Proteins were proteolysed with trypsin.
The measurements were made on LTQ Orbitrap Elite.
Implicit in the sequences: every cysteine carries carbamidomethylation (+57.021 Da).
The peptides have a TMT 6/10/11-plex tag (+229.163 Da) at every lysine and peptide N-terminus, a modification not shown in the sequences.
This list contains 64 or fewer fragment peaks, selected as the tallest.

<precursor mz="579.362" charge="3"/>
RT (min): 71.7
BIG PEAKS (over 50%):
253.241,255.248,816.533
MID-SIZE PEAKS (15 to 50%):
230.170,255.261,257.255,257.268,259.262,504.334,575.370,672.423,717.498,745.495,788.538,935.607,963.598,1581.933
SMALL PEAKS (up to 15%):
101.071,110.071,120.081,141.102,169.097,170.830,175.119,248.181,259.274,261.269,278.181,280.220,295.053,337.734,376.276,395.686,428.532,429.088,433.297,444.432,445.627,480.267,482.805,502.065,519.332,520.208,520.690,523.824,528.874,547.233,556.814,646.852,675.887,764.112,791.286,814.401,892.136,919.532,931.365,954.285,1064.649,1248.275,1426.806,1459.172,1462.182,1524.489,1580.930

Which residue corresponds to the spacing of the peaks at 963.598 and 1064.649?
Measured gap 101.051 versus residue mass 101.048: a match to threonine (T).

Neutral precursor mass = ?
Result 1735.064 Da; calc: (m/z − 1.00728) × 3.

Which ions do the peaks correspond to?
y1 376.276
y2 433.297
y3 504.334
y4 575.370
y5 672.423
b2^2+ 337.734
b3 745.495
b4 816.533
b5 963.598
b6 1064.649
b6-H2O^2+ 523.824
a3 717.498
a4 788.538
a5 935.607
immonium F 120.081
cleaved tag 230.170

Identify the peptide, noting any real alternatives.
KSAAFTPAAGK
Probability correct: 0.99

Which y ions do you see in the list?
y1, y2, y3, y4 and y5.

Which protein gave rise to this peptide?
Beta-2-microglobulin-like (A0A3Q2CFM1), residues 85 to 95.

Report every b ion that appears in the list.
b2, b3, b4, b5 and b6.